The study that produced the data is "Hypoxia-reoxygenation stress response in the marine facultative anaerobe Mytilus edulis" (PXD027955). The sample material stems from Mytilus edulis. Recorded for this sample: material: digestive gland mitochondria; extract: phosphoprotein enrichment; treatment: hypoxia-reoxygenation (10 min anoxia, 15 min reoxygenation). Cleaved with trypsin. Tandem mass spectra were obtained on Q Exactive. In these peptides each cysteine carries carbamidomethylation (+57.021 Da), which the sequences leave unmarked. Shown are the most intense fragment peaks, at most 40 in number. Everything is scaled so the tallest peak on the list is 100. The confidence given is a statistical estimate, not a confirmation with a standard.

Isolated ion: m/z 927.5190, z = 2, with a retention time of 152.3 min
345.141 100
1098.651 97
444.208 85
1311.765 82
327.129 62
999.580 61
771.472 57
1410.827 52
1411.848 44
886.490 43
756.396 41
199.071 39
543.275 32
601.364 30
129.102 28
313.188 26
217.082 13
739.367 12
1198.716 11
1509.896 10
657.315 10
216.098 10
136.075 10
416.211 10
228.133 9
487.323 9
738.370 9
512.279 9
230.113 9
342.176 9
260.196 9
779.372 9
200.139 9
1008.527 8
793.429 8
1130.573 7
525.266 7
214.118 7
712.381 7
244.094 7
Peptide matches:
1) DTQVVNVVLDGINNILK (prob. 99%)
Mods: none
Molecular formula: C81H140N22O27
Monoisotopic mass: 1853.0258 Da
Mass error: -1.3 ppm
Bond coverage: 12 of 16
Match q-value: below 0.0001
Residues the ladder does not order: D1-T2, G11-I12, N14-I15, L16-K17
Fragment annotation: y1-H2O at 129.102 | b2-H2O at 199.071 | int QV-CO at 200.139 | int VN at 214.118 | b2 at 217.082 | int QV at 228.133 | int TQ at 230.113 | y2 at 260.196 | int VVN at 313.188 | b3-H2O at 327.129 | int INN at 342.176 | b3 at 345.141 | a4 at 416.211 | b4 at 444.208 | y4 at 487.323 | b5-H2O at 525.266 | b5 at 543.275 | y5 at 601.364 | b6 at 657.315 | b7-H2O at 738.370 | b7-NH3 at 739.367 | b7 at 756.396 | y7 at 771.472 | y8 at 886.490 | y9 at 999.580 | y10 at 1098.651 | y12 at 1311.765 | y13 at 1410.827 | y14 at 1509.896